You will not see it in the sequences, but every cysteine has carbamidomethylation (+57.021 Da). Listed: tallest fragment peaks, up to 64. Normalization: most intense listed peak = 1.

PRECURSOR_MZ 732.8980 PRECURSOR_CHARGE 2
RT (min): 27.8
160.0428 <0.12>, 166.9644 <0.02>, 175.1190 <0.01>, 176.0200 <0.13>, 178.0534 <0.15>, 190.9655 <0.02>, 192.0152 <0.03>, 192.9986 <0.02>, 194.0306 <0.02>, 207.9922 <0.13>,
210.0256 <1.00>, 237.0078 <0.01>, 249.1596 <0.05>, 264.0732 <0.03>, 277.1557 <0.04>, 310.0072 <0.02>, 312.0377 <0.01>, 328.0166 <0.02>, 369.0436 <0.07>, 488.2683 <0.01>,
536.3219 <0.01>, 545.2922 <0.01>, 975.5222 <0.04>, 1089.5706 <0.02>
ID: YLVNPLNDKFNK (probable)
Modified residues: none
Formula: C68H105N17O19
Precursor error: +2.9 ppm
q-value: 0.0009
Peak labels:
160.0428 <0.12> n/a, 166.9644 <0.02> n/a, 175.1190 <0.01> n/a, 176.0200 <0.13> n/a, 178.0534 <0.15> n/a, 190.9655 <0.02> n/a, 192.0152 <0.03> n/a, 192.9986 <0.02> n/a, 194.0306 <0.02> n/a, 207.9922 <0.13> n/a,
210.0256 <1.00> n/a, 237.0078 <0.01> n/a, 249.1596 <0.05> a2, 264.0732 <0.03> n/a, 277.1557 <0.04> b2, 310.0072 <0.02> n/a, 312.0377 <0.01> n/a, 328.0166 <0.02> n/a, 369.0436 <0.07> n/a, 488.2683 <0.01> y8^2,
536.3219 <0.01> y4, 545.2922 <0.01> y9^2, 975.5222 <0.04> y8, 1089.5706 <0.02> y9

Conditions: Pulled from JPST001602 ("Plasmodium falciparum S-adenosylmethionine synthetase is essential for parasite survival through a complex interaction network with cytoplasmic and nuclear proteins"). The sample: organism: Plasmodium falciparum; strain: NF54; extract: streptavidin pull-down of biotinylated proteins; method: nanoLC-MS/MS Orbitrap Exploris 480 DDA positive mode. The proteins were cleaved with trypsin. Fragment ions were generated by HCD.